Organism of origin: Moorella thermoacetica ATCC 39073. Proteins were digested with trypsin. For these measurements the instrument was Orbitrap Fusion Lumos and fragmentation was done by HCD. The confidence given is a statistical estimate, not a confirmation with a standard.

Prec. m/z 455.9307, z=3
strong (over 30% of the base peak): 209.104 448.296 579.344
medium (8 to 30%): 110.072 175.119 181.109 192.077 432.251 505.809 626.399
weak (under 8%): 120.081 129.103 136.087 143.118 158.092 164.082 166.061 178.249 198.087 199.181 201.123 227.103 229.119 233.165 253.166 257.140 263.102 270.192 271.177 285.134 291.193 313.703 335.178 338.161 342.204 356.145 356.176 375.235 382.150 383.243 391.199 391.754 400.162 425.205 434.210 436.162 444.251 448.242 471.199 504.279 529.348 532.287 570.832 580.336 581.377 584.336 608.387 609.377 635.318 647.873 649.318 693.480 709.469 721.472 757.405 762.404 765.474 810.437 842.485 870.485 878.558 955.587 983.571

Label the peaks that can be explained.
175.119 y1 | 529.348 y5 | 626.399 y6 | 313.703 y6^2+ | 391.754 y7^2+ | 448.296 y8^2+ | 505.809 y9^2+ | 579.344 y10^2+ | 647.873 y11^2+ | 432.251 y11^3+ | 209.104 b2 | 356.176 b3 | 471.199 b4 | 158.092 y1-NH3 | 270.192 y2-H2O | 271.177 y2-NH3 | 609.377 y6-NH3 | 765.474 y7-NH3 | 383.243 y7-NH3^2+ | 878.558 y8-NH3 | 570.832 y10-NH3^2+ | 338.161 b3-H2O | 181.109 a2 | 201.123 internal-DL-CO | 229.119 internal-DL | 257.140 internal-HF-CO | 263.102 internal-FD | 285.134 internal-HF | 400.162 internal-HFD | 532.287 internal-FDLR | 110.072 imm. H | 120.081 imm. F

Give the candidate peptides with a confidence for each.
AHFDLRPGAIIR
How sure: confident, 99%
Also possible: none found